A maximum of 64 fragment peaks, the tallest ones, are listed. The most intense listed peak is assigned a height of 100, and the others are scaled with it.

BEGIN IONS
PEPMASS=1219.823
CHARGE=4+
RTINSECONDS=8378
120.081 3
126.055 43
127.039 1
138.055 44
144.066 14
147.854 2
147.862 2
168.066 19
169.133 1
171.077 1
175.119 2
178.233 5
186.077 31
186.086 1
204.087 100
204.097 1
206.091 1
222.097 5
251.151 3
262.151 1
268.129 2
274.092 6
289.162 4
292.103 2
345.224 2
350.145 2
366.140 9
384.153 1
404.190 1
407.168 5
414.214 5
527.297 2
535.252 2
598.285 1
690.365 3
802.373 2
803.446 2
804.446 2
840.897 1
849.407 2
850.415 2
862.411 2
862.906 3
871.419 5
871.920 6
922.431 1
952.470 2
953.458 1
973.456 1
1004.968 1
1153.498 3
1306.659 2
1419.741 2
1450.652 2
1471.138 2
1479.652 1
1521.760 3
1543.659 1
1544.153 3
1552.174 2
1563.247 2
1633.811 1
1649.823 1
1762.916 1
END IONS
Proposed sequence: unidentified

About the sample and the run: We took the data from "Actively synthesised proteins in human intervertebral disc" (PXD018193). Sample from Homo sapiens. Experimental condition: material: annulus fibrosus; clinical group: adolescent idiopathic scoliosis (young, non-degenerated); treatment: ex vivo explant culture with heavy arginine and lysine in hypoxia (1% oxygen); time: 7 days; medium: arginine- and lysine-free alpha-MEM with 10% dialysed FBS, Arg6 and Lys4. Enzyme: trypsin. Peptides were fragmented with HCD and the spectra were recorded on Orbitrap Fusion Lumos.